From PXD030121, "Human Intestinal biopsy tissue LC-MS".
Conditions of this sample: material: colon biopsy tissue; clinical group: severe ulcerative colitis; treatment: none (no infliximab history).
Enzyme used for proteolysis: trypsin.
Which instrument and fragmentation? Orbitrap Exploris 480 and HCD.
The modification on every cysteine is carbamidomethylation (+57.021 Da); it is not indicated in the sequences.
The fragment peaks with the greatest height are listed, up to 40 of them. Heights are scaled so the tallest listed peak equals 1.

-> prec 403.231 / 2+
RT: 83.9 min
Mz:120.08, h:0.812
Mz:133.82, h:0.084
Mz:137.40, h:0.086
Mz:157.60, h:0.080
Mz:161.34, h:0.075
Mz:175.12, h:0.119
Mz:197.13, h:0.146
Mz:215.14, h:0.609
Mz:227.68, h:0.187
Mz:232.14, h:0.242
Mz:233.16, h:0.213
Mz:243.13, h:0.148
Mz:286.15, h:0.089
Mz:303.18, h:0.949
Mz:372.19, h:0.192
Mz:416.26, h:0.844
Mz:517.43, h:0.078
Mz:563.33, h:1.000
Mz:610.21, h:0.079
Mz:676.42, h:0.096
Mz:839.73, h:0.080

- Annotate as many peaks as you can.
  175.12 is y1, 232.14 is y2, 303.18 is y3, 416.26 is y4, 563.33 is y5, 243.13 is b2, 286.15 is y3-NH3, 372.19 is b3-H2O, 215.14 is a2, 120.08 is F immonium

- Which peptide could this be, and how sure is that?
  ELFLAGR
P(correct): 99%

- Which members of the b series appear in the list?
  b2.

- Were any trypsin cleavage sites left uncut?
  No missed cleavages.

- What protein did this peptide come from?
  L-xylulose reductase (DCXR, Q7Z4W1), residues 2 to 8.

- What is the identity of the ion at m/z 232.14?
  m/z 232.14 represents y2, namely the last 2 residues (GR), charge 1+.